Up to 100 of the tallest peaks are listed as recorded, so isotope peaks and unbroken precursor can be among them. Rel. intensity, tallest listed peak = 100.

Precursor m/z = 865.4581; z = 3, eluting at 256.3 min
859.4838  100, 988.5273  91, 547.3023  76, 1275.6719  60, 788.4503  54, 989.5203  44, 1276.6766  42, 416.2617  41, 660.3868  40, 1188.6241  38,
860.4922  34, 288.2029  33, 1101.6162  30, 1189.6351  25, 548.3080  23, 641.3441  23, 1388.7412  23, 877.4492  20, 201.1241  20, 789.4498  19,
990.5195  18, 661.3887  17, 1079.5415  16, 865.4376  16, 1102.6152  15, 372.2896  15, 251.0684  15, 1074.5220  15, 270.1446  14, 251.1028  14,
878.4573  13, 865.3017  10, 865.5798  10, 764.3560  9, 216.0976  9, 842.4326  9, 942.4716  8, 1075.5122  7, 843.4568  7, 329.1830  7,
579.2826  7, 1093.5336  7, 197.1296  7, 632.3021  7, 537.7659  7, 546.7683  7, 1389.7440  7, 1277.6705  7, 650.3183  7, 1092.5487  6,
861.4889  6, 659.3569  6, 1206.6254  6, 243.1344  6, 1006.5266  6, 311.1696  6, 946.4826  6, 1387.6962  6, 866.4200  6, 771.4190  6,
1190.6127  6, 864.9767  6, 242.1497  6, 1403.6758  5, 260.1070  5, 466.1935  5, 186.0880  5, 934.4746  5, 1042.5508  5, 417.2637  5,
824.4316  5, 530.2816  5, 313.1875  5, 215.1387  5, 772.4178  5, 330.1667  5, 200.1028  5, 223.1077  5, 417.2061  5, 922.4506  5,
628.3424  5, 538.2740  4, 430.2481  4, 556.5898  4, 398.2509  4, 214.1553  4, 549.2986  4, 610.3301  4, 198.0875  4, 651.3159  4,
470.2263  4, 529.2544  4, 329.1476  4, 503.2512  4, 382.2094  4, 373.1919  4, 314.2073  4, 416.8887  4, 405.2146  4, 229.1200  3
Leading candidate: YSSQLANLQSLLSSLEAQLMQIR via the M+1 peak (prob. 85%)
Chemical formula: C112H189N31O37S; Protein: Keratin, type I cytoskeletal 20 (KRT20, P35900); Protein positions: 321-343; Protein's organism: Homo sapiens; Order not shown by the fragments: Y1-S2, S3-Q4, Q9-S10, I22-R23
Peak identities: internal AN at 186.0880 | internal SQ-H2O at 198.0875 | internal AQ at 200.1028 | internal SL at 201.1241 | internal QL-CO at 214.1553 | internal LE-CO at 215.1387 | internal SQ at 216.0976 | a2 at 223.1077 | internal QL at 242.1497 | internal LE at 243.1344 | b2 at 251.1028 | internal MQ at 260.1070 | y2 at 288.2029 | internal SQL-H2O at 311.1696 | internal QLA at 313.1875 | internal SLL at 314.2073 | internal EAQ at 329.1476 | internal SQL at 329.1830 | internal SLE at 330.1667 | internal QLM at 373.1919 | y3-H2O at 398.2509 | y3 at 416.2617 | y3 iso1 at 417.2637 | y7²⁺ at 430.2481 | b4 at 466.1935 | y4-NH3 at 530.2816 | y4 at 547.3023 | y4 iso1 at 548.3080 | b5 at 579.2826 | b6-H2O at 632.3021 | b6 at 650.3183 | b6 iso1 at 651.3159 | y5 at 660.3868 | y5 iso1 at 661.3887 | b7 at 764.3560 | y6-NH3 at 771.4190 | y6-NH3 iso1 at 772.4178 | y6 at 788.4503 | y6 iso1 at 789.4498 | y7 at 859.4838 | y7 iso1 at 860.4922 | y7 iso2 at 861.4889 | b8 at 877.4492 | b8 iso1 at 878.4573 | y8 at 988.5273 | b10-H2O at 1074.5220 | b10-NH3 at 1075.5122 | b10 at 1092.5487 | y9 at 1101.6162 | y9 iso1 at 1102.6152 | y10 at 1188.6241 | y10 iso1 at 1189.6351 | y11 at 1275.6719 | y11 iso1 at 1276.6766 | y11 iso2 at 1277.6705 | y12 at 1388.7412 | y12 iso1 at 1389.7440

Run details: The biological source of the sample is Homo sapiens. Recorded for this sample: material: colon mucosa biopsy; clinical group: rheumatoid arthritis, gastrointestinal healthy; method: label-free LC-MS/MS, Q Exactive Plus, positive DDA. The digest was prepared with trypsin. Fragmentation was done with HCD.